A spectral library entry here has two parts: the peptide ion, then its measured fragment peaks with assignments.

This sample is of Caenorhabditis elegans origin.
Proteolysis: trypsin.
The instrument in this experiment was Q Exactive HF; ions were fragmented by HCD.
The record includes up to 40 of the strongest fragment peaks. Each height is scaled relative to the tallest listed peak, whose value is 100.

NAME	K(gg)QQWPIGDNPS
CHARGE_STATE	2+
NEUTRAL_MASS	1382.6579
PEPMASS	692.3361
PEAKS
101.071 ... 4 Q immonium
120.081 ... 5
129.102 ... 4
133.086 ... 17
136.076 ... 4
159.092 ... 9 W immonium
177.112 ... 6
183.149 ... 5
185.092 ... 4 y2-H2O+
203.103 ... 100 y2+
215.139 ... 4
217.082 ... 4
228.123 ... 4
233.165 ... 7
261.159 ... 6
283.092 ... 5
316.096 ... 5
317.145 ... 6 y3+
354.178 ... 4 b2-NH3+
371.204 ... 11 b2+
383.192 ... 7 b5-NH3++
415.254 ... 9
445.758 ... 4
472.167 ... 4 y5-NH3+
480.209 ... 4
497.235 ... 10 internal PIGDN
499.263 ... 14 b3+
630.357 ... 11
657.347 ... 4 a4+
668.314 ... 6 b4-NH3+
683.313 ... 4
685.342 ... 26 b4+
699.331 ... 20 y7+
759.415 ... 6
885.410 ... 5 y8+
890.510 ... 24
895.479 ... 9 b6+
1067.531 ... 4 b8+
1164.549 ... 4 b9-NH3+
1181.571 ... 13 b9+
ID confidence: high

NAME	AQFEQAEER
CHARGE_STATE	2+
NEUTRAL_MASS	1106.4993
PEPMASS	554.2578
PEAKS
84.045 ... 16 E-H2O immonium
84.081 ... 53
86.097 ... 38
87.056 ... 9
89.071 ... 49
101.071 ... 10 Q immonium
102.055 ... 15 E immonium
110.072 ... 21
120.066 ... 8
120.081 ... 24 F immonium
129.102 ... 33
130.050 ... 6
136.076 ... 13
147.076 ... 8
147.113 ... 10
152.057 ... 10
155.081 ... 7
156.077 ... 7
166.050 ... 9
172.108 ... 7 a2+
175.119 ... 17 y1+
183.076 ... 42 b2-NH3+
184.073 ... 12
200.103 ... 75 b2+
209.128 ... 7
249.123 ... 9 internal FE-CO
274.103 ... 7
277.118 ... 8 internal FE
304.162 ... 14 y2+
347.172 ... 7 b3+
433.204 ... 11 y3+
504.242 ... 22 y4+
509.733 ... 9 y8-H2O++
522.290 ... 6
615.271 ... 7 y5-NH3+
632.301 ... 31 y5+
761.343 ... 34 y6+
874.288 ... 7
908.411 ... 100 y7+
1019.444 ... 9 y8-NH3+
ID confidence: high